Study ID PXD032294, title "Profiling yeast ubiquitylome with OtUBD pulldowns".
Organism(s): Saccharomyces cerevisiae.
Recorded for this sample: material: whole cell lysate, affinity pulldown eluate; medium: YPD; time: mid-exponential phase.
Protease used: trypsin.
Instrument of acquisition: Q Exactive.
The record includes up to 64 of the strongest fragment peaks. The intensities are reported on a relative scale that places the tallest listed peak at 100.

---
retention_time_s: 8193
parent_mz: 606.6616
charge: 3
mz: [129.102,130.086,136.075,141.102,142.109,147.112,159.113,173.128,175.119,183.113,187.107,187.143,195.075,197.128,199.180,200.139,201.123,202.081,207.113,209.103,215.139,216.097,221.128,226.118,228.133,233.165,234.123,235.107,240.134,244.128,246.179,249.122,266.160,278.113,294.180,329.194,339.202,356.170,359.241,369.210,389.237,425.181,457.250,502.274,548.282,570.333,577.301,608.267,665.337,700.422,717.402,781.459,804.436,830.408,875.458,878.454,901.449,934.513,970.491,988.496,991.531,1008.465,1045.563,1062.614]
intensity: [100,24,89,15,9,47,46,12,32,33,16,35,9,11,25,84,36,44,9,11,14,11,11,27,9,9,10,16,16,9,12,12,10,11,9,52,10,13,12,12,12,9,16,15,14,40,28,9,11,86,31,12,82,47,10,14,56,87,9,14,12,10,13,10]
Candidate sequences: {"[-17.0265]-QVVTHPANALSFLQPGR": "99%"}
Mods: cyclisation to pyroglutamate on the N-terminus
Calculated monoisotopic mass: 1816.9584 Da
Share of listed intensity explained: 26%
Bonds covered: 9 of 16
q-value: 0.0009
From protein: ATP-dependent RNA helicase DOB1 (MTR4, P47047)
Location: 662-678
Order taken from the database: Q1-H5, P6-N8, P15-G16
Peak assignments: y7 804.436 | b9 901.449 | y3 329.194 | b8 830.408 | y5 570.333 | a2 183.113 | y1 175.119 | y6 717.402 | y4 457.250 | b5 548.282 | int LQP 339.202